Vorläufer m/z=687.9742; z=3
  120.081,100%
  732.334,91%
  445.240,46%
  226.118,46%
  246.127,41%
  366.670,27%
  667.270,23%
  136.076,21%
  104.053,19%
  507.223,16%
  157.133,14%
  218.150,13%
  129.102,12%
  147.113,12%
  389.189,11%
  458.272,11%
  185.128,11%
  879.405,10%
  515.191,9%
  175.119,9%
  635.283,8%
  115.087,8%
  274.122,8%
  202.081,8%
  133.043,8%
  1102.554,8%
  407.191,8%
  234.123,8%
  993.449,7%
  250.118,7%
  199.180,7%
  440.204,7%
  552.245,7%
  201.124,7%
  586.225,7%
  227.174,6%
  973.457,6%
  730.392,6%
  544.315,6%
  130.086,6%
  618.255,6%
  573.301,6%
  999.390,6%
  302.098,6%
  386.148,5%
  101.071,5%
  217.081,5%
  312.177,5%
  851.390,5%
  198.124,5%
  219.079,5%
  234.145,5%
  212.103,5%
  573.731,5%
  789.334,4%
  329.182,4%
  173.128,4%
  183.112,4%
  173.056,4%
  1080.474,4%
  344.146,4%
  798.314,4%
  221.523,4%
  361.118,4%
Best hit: IAPQYYDMSNFPQC[Carbamidomethyl]EAK (confidence 99%)
Monoisotopic mass: 2060.8972 Da
Error: +1.7 ppm
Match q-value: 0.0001
Source protein: ATP-dependent RNA helicase DHX15 (DHX15, O43143)
Interpreted peaks: 101.071 = immonium Q | 104.053 = immonium M | 120.081 = immonium F | 129.102 = y_1-H2O+ | 130.086 = y_1-NH3+ | 133.043 = immonium C(cam) | 136.076 = immonium Y | 147.113 = y_1+ | 157.133 = a_2+ | 185.128 = b_2+ | 198.124 = int(PQ-CO) | 201.124 = y_2-NH3+ | 202.081 = int(SN) | 218.150 = y_2+ | 219.079 = int(MS) | 226.118 = int(PQ) | 329.182 = y_3-H2O+ | 361.118 = int(C[Carbamidomethyl]EA) | 366.670 = y_6++ | 386.148 = int(PQC[Carbamidomethyl]) | 440.204 = y_7++ | 507.223 = y_4+ | 515.191 = int(PQC[Carbamidomethyl]E) | 552.245 = int(PQYY) | 573.301 = b_5+ | 586.225 = int(PQC[Carbamidomethyl]EA) | 618.255 = y_5-NH3+ | 635.283 = y_5+ | 667.270 = int(PQYYD) | 732.334 = y_6+ | 798.314 = int(PQYYDM) | 851.390 = b_7+ | 879.405 = y_7+ | 993.449 = y_8+ | 1080.474 = y_9+

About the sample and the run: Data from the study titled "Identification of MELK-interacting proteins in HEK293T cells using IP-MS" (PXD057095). Organism of origin: Homo sapiens. Sample conditions: strain: HEK293T; material: cell lysate; extract: anti-FLAG immunoprecipitate, 3×FLAG peptide eluate; time: 48 h after transfection. Digestion protease: trypsin. Acquisition: HCD on Q Exactive HF.